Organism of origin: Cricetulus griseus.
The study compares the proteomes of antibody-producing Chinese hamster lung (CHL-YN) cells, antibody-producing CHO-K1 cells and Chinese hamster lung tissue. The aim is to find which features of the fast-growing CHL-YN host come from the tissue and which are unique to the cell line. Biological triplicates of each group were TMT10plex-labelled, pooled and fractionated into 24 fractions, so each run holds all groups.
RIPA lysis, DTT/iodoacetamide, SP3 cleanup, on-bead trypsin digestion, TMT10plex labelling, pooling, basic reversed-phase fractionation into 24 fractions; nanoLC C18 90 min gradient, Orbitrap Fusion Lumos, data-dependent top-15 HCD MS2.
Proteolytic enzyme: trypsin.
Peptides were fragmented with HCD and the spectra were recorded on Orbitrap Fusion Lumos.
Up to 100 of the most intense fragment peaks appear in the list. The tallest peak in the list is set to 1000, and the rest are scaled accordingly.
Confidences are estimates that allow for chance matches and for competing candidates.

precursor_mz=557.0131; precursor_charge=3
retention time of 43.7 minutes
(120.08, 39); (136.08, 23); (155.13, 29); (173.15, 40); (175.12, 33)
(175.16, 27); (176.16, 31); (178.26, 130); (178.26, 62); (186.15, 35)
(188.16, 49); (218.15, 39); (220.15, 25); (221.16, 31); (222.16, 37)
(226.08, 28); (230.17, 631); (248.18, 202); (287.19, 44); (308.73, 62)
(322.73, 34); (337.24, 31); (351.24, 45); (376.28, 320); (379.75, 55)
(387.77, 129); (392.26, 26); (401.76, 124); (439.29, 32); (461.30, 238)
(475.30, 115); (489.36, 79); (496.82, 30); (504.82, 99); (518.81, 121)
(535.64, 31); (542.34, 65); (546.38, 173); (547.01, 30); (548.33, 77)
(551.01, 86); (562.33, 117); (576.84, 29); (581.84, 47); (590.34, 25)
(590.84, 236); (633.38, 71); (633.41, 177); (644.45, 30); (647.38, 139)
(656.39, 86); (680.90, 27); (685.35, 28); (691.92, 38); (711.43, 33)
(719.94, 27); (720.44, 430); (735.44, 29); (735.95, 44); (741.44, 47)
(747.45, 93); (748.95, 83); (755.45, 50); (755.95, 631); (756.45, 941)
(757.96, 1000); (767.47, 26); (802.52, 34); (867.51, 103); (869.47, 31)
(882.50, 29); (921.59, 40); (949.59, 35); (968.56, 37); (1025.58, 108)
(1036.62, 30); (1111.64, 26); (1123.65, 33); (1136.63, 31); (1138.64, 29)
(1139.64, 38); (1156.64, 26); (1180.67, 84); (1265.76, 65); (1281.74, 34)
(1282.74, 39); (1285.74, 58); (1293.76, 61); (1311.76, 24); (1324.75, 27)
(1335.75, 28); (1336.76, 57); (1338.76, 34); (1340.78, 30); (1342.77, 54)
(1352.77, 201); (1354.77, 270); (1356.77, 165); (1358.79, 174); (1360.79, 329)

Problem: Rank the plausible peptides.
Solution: [+229.1629]-GK[+229.1629]GTFSSGLK[+229.1629]
Probability: 99%
Other candidates: none in contention

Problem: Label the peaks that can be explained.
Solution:
mz,ion
120.08,imm F
230.17,whole tag
287.19,b1
322.73,b2^2
351.24,b3^2
376.28,y1
401.76,b4^2
475.30,b5^2
489.36,y2
518.81,b6^2
546.38,y3
551.01,precursor-18^3
562.33,b7^2
581.84,b8-18^2
590.84,b8^2
633.41,y4
644.45,b2
647.38,b9^2
691.92,y9^2
720.44,y5
802.52,b4
867.51,y6
921.59,a5
949.59,b5
968.56,y7
1025.58,y8
1036.62,b6
1123.65,b7
1180.67,b8
1265.76,a9
1293.76,b9